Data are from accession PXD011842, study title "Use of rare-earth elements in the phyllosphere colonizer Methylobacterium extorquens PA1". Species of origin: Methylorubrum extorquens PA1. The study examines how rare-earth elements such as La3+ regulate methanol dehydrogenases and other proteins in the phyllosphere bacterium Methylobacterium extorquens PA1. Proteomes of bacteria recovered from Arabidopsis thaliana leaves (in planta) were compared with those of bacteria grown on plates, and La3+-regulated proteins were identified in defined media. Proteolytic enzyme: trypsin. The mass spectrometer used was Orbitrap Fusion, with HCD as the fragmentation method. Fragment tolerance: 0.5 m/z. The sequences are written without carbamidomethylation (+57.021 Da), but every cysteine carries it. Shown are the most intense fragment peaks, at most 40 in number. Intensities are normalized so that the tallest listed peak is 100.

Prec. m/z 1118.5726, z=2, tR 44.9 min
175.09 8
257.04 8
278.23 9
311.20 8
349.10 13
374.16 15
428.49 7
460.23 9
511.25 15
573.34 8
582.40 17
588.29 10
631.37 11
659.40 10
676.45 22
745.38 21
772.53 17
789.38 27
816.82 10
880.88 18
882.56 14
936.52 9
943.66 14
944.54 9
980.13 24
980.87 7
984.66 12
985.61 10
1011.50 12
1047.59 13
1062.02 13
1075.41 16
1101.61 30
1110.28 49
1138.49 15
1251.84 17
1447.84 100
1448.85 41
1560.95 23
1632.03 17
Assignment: NYAQQALPVLQQHYAHAQR
Match probability: 99%
Competing matches: nothing close
Mods: none; Elemental formula: C99H150N32O28; Calculated mass: 2235.1297 Da; Intensity explained: 68%; Backbone bonds with an ion: 15 of 18; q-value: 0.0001; Species: Methylorubrum extorquens; Neutral mass: 2235.131 Da
Assigned peaks: y1 +R at 175.09, y3 +AQ at 374.16, y4 +H at 511.25, y5 +A at 582.40, y6 +Y at 745.38, y7 +H at 882.56, y9 +QQ at 1138.49, y10 +L at 1251.84, y12 +PV at 1447.84, y13 +L at 1560.95, y14 +A at 1632.03, y14^2+ at 816.82, y15^2+ +Q at 880.88, y17^2+ +AQ at 980.13, y18^2+ +Y at 1062.02, b2 +NY at 278.23, b3 +A at 349.10, b6 +QQA at 676.45, b7 +L at 789.38, b4-NH3 at 460.23, b5-NH3 at 588.29, b6-NH3 at 659.40, b7-NH3 at 772.53, y12 isotope at 1448.85